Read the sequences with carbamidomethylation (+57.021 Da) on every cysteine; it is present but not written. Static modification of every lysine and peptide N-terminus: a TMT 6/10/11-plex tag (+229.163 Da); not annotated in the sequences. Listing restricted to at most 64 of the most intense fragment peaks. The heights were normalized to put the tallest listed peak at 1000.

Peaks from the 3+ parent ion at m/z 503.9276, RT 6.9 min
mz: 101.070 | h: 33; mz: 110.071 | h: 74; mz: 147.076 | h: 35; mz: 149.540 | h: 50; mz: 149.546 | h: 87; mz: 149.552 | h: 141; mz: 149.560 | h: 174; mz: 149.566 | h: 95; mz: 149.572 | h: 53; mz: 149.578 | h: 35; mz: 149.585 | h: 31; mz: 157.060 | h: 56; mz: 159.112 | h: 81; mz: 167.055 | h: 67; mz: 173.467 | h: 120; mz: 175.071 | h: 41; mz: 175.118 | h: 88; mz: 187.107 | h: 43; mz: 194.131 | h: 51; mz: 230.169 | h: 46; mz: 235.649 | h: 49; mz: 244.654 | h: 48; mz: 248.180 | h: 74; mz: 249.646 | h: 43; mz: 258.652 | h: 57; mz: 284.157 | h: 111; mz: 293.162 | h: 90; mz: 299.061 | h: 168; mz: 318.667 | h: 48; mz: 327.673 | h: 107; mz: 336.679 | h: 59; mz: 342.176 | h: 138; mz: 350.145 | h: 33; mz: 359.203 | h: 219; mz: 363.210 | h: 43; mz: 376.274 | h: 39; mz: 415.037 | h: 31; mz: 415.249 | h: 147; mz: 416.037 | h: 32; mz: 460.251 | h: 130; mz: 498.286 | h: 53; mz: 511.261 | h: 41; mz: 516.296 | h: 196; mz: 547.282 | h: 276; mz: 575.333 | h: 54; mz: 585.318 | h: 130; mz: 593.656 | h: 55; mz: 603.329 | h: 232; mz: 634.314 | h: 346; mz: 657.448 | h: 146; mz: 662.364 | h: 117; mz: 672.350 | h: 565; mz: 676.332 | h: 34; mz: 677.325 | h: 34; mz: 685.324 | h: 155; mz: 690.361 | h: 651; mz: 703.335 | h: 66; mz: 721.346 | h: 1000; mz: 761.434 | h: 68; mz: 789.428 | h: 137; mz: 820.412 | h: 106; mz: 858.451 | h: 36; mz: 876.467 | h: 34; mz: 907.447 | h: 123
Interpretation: GQTSSVSSSTPSR, high
Modified residues: only the fixed ones
Molecular formula: C57[13C]4H105N18[15N]O25
Calculated mass: 1508.7634 Da
Backbone bonds with an ion: 10 of 12
Measured neutral mass: 1508.761 Da
Order taken from the database: G1-Q2, P11-S12
Ions assigned: Q immonium (101.070) | int SS-CO (147.076) | int SS-H2O (157.060) | int SV-CO (159.112) | int SS (175.071) | y1+ (175.118) | int SV (187.107) | whole tag (230.169) | y3-NH3+ (342.176) | y3+ (359.203) | b2+ (415.249) | y4+ (460.251) | b3-H2O+ (498.286) | b3+ (516.296) | y5+ (547.282) | a4+ (575.333) | b4-H2O+ (585.318) | b4+ (603.329) | y6+ (634.314) | a5+ (662.364) | b5-H2O+ (672.350) | b5+ (690.361) | y7-H2O+ (703.335) | y7+ (721.346) | a6+ (761.434) | b6+ (789.428) | y8+ (820.412) | b7-H2O+ (858.451) | b7+ (876.467) | y9+ (907.447)

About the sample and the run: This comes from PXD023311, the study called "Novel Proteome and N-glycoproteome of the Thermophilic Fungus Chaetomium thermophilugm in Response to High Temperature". The sample comes from Thermochaetoides thermophila. Sample conditions: strain: CGMCC 3.17990; material: mycelium; medium: CCM medium; time: 3 days growth; temperature: 30, 50 and 55 °C mixed in one TMT set; fraction: 2. The enzyme used for digestion was trypsin. These are HCD spectra acquired on Q Exactive Plus.